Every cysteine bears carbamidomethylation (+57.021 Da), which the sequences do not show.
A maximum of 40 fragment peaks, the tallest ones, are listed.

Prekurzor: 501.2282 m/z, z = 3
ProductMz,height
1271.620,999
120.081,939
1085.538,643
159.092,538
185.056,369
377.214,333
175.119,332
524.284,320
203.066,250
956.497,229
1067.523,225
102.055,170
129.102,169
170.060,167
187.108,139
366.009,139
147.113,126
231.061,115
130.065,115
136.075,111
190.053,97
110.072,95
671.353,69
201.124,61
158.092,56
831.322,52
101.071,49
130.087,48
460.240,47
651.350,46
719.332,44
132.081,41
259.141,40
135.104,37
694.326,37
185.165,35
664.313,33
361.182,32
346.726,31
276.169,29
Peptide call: DDWEREFFTTR
Posterior probability: 0.99
Other candidates: none close
Elemental formula: C67H92N18O22
Calculated monoisotopic mass: 1500.6634 Da
Precursor mass error: -0.4 ppm
Explained intensity: 72%
Bond coverage: 8 of 10
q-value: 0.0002
Taxon: Trypanosoma brucei
Precursor neutral mass: 1500.663 Da
Stretches of unproven order: R5-E6
Peak assignments: y9 1271.620, immonium F 120.081, y8 1085.538, immonium W 159.092, y3 377.214, y1 175.119, y4 524.284, a2 203.066, y7 956.497, y8-H2O 1067.523, immonium E 102.055, b2 231.061, y5 671.353, y1-NH3 158.092, b6 831.322, y2-NH3 259.141, y2 276.169

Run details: Taxonomy: Trypanosoma brucei. Conditions of this sample: material: cells; time: bloodstream form. The proteins were cleaved with trypsin. Instrument = Q Exactive. Processing: isotope clusters collapsed and converted to charge 1; other peaks left as measured.